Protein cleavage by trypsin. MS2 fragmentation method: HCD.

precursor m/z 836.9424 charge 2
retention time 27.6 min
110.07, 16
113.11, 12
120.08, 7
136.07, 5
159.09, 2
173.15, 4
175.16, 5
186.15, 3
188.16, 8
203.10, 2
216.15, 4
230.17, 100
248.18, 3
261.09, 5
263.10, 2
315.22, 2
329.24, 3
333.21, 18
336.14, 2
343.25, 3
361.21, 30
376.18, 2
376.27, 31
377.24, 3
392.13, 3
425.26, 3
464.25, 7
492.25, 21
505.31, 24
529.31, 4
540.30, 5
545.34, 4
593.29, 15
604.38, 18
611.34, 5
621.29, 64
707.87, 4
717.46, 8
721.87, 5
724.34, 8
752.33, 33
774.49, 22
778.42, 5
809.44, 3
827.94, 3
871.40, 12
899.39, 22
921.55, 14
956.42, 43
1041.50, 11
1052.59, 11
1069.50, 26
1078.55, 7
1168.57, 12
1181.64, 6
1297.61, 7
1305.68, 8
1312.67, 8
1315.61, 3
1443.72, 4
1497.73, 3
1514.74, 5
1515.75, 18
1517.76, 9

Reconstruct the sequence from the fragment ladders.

A precursor at m/z 836.9424 with charge 2+ means a neutral mass of 1671.870 Da.

From the C-terminus, the y series, with water plus one proton (19.018) as its origin:
y1 376.27: +357.25 = K(+229.16)
y2 505.31: +129.04 = E
y3 604.38: +99.07 = V
y4 717.46: +113.08 = L/I
y5 774.49: +57.03 = G
y6 921.55: +147.06 = F
y7 1052.59: +131.04 = M
y8 1181.64: +129.05 = E
y9 1312.67: +131.03 = M
From the last y ion to the whole peptide (MH+): 360.21 = M with the terminal +229.16

b ladder, starting at 1.007 for a proton, read from the N-terminus:
b1 361.21: +360.20 = M with the terminal +229.16
b2 492.25: +131.04 = M
b3 621.29: +129.04 = E
b4 752.33: +131.04 = M
b5 899.39: +147.06 = F
b6 956.42: +57.03 = G
b7 1069.50: +113.08 = L/I
b8 1168.57: +99.07 = V
b9 1297.61: +129.04 = E
Mass difference, last b ion to MH+ minus H2O: 357.26 = K(+229.16)

It matches [TMT6plex]-MMEMFGLVEK[TMT6plex], which is 1671.880 Da by calculation. The mass differences alone cannot distinguish L from I.

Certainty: confident
Fragment annotation: 120.08 is immonium F, 230.17 is intact tag, 261.09 is int. ME, 333.21 is a1, 336.14 is int. MFG, 361.21 is b1, 376.27 is y1, 392.13 is int. MEM, 464.25 is a2, 492.25 is b2, 505.31 is y2, 593.29 is a3, 604.38 is y3, 621.29 is b3, 717.46 is y4, 724.34 is a4, 752.33 is b4, 774.49 is y5, 827.94 is parent-H2O²⁺, 871.40 is a5, 899.39 is b5, 921.55 is y6, 956.42 is b6, 1041.50 is a7, 1052.59 is y7, 1069.50 is b7, 1168.57 is b8, 1181.64 is y8, 1297.61 is b9, 1312.67 is y9